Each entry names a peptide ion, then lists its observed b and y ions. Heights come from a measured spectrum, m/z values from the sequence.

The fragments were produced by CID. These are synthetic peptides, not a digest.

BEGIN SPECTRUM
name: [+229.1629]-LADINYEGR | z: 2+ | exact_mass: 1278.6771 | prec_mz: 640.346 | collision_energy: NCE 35
232.140 <0.200> y2
343.254 <0.140> b1
414.291 <0.080> b2
524.246 <0.030> y4
529.318 <1.000> b3
751.373 <0.900> y6
756.445 <0.160> b5
866.400 <0.090> y7
919.509 <0.100> b6
937.437 <0.220> y8
1048.551 <0.390> b7
1105.573 <0.070> b8
END SPECTRUM

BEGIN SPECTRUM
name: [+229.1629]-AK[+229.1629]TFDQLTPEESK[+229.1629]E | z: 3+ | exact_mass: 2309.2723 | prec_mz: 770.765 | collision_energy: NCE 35
329.736 <0.010> b2++
380.260 <0.020> b3++
453.794 <0.030> b4++
474.248 <0.130> y6++
505.318 <0.030> y2
511.308 <0.900> b5++
524.772 <0.030> y7++
575.337 <0.470> b6++
592.350 <0.120> y3
631.879 <0.420> b7++
658.465 <0.010> b2
682.403 <1.000> b8++
721.393 <0.230> y4
759.513 <0.020> b3
795.451 <0.060> b10++
850.436 <0.070> y5
859.972 <0.040> b11++
903.488 <0.020> b12++
947.488 <0.960> y6
1005.543 <0.020> y13++
1021.608 <0.050> b5
1048.536 <0.200> y7
1149.667 <0.030> b6
1161.620 <0.040> y8
1262.751 <0.050> b7
1289.679 <0.100> y9
1363.799 <0.070> b8
END SPECTRUM

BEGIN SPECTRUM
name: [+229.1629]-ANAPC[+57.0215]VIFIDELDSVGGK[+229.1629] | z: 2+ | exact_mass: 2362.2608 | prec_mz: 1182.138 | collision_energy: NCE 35
376.276 <0.080> y1
415.250 <0.230> b2
433.297 <0.080> y2
486.287 <0.360> b3
490.319 <0.330> y3
583.340 <0.020> b4
589.387 <0.090> y4
676.419 <1.000> y5
743.371 <0.200> b5
791.446 <0.180> y6
842.439 <0.400> b6
904.530 <0.260> y7
939.498 <0.030> y15++
955.523 <0.650> b7
1032.038 <0.070> y17++
1033.573 <0.660> y8
1102.592 <0.370> b8
1148.600 <0.500> y9
1215.676 <0.220> b9
1261.684 <0.240> y10
1330.703 <0.590> b10
1408.752 <0.570> y11
1459.745 <0.140> b11
1521.836 <0.270> y12
1572.829 <0.110> b12
1620.905 <0.060> y13
1687.856 <0.600> b13
1774.888 <0.050> b14
1780.935 <0.020> y14
1873.957 <0.080> b15
1877.988 <0.450> y15
1930.978 <0.050> b16
1949.025 <0.060> y16
1988.000 <0.030> b17
END SPECTRUM

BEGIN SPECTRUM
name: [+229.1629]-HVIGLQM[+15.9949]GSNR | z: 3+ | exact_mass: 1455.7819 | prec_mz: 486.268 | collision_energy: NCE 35
175.119 <0.071> y1
233.652 <0.040> b2++
289.162 <0.051> y2
290.194 <0.252> b3++
318.705 <0.646> b4++
354.658 <0.354> y6++
367.229 <0.222> b1
375.247 <0.424> b5++
376.194 <0.091> y3
411.200 <0.141> y7++
433.215 <0.748> y4
439.276 <0.950> b6++
439.711 <0.657> y8++
466.298 <0.515> b2
496.253 <0.101> y9++
512.794 <0.515> b7++
541.305 <0.111> b8++
545.787 <0.040> y10++
579.382 <0.485> b3
580.251 <1.000> y5
584.821 <0.051> b9++
636.403 <0.485> b4
641.842 <0.091> b10++
708.309 <0.475> y6
749.487 <0.384> b5
821.393 <0.040> y7
877.546 <0.061> b6
878.415 <0.293> y8
END SPECTRUM

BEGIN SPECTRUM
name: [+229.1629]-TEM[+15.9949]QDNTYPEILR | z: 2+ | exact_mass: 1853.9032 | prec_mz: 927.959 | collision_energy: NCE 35
331.218 <0.040> b1
401.287 <0.130> y3
460.260 <0.150> b2
530.330 <0.030> y4
560.785 <0.010> y9++
607.296 <0.030> b3
627.382 <0.330> y5
735.354 <0.040> b4
762.854 <0.010> y12++
790.446 <0.110> y6
850.381 <0.640> b5
891.493 <0.100> y7
964.424 <0.040> b6
1005.536 <1.000> y8
1065.472 <0.060> b7
1120.563 <0.100> y9
1228.535 <0.250> b8
1248.622 <0.080> y10
1395.657 <0.080> y11
1454.631 <0.090> b10
1524.700 <0.060> y12
1567.715 <0.030> b11
1680.799 <0.090> b12
END SPECTRUM

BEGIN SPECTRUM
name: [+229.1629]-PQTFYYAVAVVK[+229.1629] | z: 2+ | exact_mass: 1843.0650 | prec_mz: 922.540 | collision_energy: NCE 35
376.276 <0.963> y1
455.282 <0.296> b2
475.344 <0.741> y2
489.813 <0.074> y7++
556.329 <0.370> b3
574.413 <0.481> y3
644.879 <0.037> y9++
645.450 <0.778> y4
703.398 <0.593> b4
744.518 <0.481> y5
759.432 <0.074> y11++
815.555 <0.667> y6
866.461 <1.000> b5
978.619 <0.629> y7
1029.524 <0.704> b6
1100.561 <0.815> b7
1141.682 <0.593> y8
1199.630 <0.815> b8
1270.667 <0.704> b9
1288.750 <0.333> y9
1369.735 <0.593> b10
1389.798 <0.185> y10
1468.804 <0.333> b11
1517.857 <0.037> y11
END SPECTRUM

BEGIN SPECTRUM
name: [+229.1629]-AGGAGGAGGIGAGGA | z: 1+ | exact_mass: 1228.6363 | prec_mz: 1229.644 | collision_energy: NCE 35
358.229 <0.030> b2
415.250 <0.080> b3
445.241 <0.010> y6
486.287 <0.160> b4
502.262 <0.010> y7
543.309 <0.150> b5
559.283 <0.020> y8
600.330 <0.300> b6
630.321 <0.010> y9
671.367 <0.420> b7
687.342 <0.010> y10
728.389 <0.350> b8
744.363 <0.030> y11
785.410 <0.940> b9
815.401 <0.020> y12
872.422 <0.030> y13
898.494 <1.000> b10
929.444 <0.110> y14
955.516 <0.730> b11
1026.553 <0.860> b12
1083.574 <0.420> b13
1140.596 <0.380> b14
END SPECTRUM

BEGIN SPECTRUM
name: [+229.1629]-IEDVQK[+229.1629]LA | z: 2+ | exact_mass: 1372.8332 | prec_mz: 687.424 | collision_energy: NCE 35
343.254 <0.120> b1
472.297 <0.160> b2
516.300 <0.010> y7++
560.397 <0.130> y3
586.358 <0.650> b6++
587.324 <1.000> b3
642.900 <0.740> b7++
787.524 <0.780> y5
814.451 <0.120> b5
902.551 <0.220> y6
1031.593 <0.300> y7
1171.709 <0.170> b6
END SPECTRUM

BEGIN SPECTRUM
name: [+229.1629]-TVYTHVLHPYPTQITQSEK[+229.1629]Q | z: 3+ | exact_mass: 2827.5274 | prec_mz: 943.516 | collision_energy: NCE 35
331.218 <0.040> b1
416.232 <0.330> b5++
430.286 <0.130> b2
465.766 <0.210> b6++
504.334 <0.190> y2
522.308 <0.200> b7++
531.803 <0.010> y7++
590.837 <0.680> b8++
593.350 <0.140> b3
595.833 <0.030> y8++
633.377 <0.090> y3
639.364 <0.130> b9++
646.356 <0.070> y9++
694.397 <0.450> b4
720.409 <0.650> y4
769.422 <0.130> b11++
776.414 <0.250> y11++
819.946 <0.360> b12++
824.941 <0.610> y12++
831.456 <0.370> b5
848.468 <0.220> y5
883.975 <0.440> b13++
893.470 <0.400> y13++
930.525 <0.460> b6
949.515 <0.270> y6
991.041 <0.050> b15++
999.547 <0.150> y15++
1043.609 <1.000> b7
1055.070 <0.160> b16++
1062.599 <0.250> y7
1068.076 <0.050> y16++
1098.586 <0.070> b17++
1118.600 <0.070> y17++
1163.107 <0.150> b18++
1180.668 <0.630> b8
1190.658 <0.160> y8
1200.131 <0.090> y18++
1249.666 <0.150> y19++
1277.720 <0.020> b9
1291.706 <0.120> y9
1341.736 <0.040> b19++
1388.758 <0.790> y10
1440.784 <0.050> b10
1551.822 <0.120> y11
1638.884 <0.030> b12
1648.874 <0.490> y12
1785.933 <0.020> y13
1899.017 <0.020> y14
END SPECTRUM

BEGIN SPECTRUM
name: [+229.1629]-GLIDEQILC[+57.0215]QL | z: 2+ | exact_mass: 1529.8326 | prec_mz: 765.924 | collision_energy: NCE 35
260.160 <0.110> y2
400.276 <0.020> b2
420.191 <0.360> y3
513.360 <0.120> b3
533.275 <0.280> y4
628.387 <0.050> b4
646.359 <0.130> y5
774.418 <0.030> y6
885.488 <0.250> b6
903.460 <0.020> y7
998.572 <0.780> b7
1018.487 <0.080> y8
1111.656 <1.000> b8
1131.571 <0.010> y9
1271.687 <0.340> b9
END SPECTRUM